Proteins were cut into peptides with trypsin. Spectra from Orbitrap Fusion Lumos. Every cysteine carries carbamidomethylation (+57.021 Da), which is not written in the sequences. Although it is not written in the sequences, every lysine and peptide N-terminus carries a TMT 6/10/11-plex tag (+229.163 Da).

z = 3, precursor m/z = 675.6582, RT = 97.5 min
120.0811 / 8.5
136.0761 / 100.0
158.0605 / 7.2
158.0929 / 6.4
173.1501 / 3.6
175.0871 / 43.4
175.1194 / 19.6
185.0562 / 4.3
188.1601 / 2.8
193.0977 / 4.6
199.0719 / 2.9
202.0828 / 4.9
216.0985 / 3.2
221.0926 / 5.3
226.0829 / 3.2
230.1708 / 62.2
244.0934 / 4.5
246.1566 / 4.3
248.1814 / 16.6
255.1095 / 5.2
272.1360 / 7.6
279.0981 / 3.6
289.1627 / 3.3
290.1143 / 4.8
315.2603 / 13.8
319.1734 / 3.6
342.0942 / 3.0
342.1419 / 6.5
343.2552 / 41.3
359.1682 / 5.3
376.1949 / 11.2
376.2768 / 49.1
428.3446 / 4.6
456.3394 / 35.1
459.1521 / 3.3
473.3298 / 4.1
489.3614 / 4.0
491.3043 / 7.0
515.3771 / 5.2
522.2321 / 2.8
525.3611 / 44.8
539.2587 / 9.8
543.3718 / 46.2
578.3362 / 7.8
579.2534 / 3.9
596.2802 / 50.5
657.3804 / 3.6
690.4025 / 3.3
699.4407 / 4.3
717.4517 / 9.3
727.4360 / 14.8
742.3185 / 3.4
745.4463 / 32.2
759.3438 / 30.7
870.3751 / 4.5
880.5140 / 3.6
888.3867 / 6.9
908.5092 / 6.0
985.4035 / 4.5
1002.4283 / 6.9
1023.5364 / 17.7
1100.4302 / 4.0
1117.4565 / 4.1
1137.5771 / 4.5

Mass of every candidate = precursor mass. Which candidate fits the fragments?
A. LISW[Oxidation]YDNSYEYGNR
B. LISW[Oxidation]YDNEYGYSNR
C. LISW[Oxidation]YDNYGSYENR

B, peptide LISW[Oxidation]YDNEYGYSNR.

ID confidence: 90%
Annotation: immonium Y = 136.0761; y1-NH3 = 158.0929; y1 = 175.1194; int YG-CO = 193.0977; int SN = 202.0828; int NE-CO = 216.0985; int YG = 221.0926; int NE-H2O = 226.0829; tag ion = 230.1708; int NE = 244.0934; y2-NH3 = 272.1360; int YD = 279.0981; y2 = 289.1627; int SW[Oxidation] = 290.1143; a1 = 315.2603; b1 = 343.2552; y3-NH3 = 359.1682; y3 = 376.1949; a2 = 428.3446; b2 = 456.3394; a3 = 515.3771; y4-NH3 = 522.2321; b3-H2O = 525.3611; y4 = 539.2587; b3 = 543.3718; y5-NH3 = 579.2534; y5 = 596.2802; a4 = 717.4517; b4-H2O = 727.4360; y6-NH3 = 742.3185; b4 = 745.4463; y6 = 759.3438; y7-H2O = 870.3751; a5 = 880.5140; y7 = 888.3867; b5 = 908.5092; y8-NH3 = 985.4035; y8 = 1002.4283; b6 = 1023.5364; y9-NH3 = 1100.4302; y9 = 1117.4565; b7 = 1137.5771